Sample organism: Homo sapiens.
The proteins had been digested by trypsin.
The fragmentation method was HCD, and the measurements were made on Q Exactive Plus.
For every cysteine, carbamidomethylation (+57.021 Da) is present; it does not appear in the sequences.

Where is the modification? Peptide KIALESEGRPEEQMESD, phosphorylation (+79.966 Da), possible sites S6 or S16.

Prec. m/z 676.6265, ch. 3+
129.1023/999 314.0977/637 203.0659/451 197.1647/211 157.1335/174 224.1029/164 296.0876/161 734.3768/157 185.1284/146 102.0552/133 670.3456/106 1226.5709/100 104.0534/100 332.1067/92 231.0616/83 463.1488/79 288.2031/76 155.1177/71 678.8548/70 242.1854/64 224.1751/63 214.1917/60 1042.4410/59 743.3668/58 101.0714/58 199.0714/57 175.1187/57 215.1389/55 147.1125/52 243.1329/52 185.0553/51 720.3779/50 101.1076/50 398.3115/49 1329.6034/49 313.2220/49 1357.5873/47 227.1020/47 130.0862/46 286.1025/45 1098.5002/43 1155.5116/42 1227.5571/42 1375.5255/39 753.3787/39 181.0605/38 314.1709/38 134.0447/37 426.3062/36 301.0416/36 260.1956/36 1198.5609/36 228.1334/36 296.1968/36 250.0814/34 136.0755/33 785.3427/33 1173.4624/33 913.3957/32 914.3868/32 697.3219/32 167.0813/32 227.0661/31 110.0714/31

The modification is assigned to S16: KIALESEGRPEEQMES[Phospho]D. The observation of y2 at 301.0416, b12++ at 670.3456 and b13++ at 734.3768 is consistent with S16 and inconsistent with S6.

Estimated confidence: confident, 99%
What each peak is:
ion	m/z
y1	134.0447
y2	301.0416
b2	242.1854
b3	313.2220
b4	426.3062
b12++	670.3456
b13++	734.3768
y2-H3PO4	203.0659
y3-H3PO4	332.1067
y4-H3PO4	463.1488
y12-H3PO4	1375.5255
b2-H2O	224.1751
b3-NH3	296.1968
a1	101.1076
a2	214.1917
a4	398.3115
internal ALE	314.1709
imm Q	101.0714
imm E	102.0552
imm M	104.0534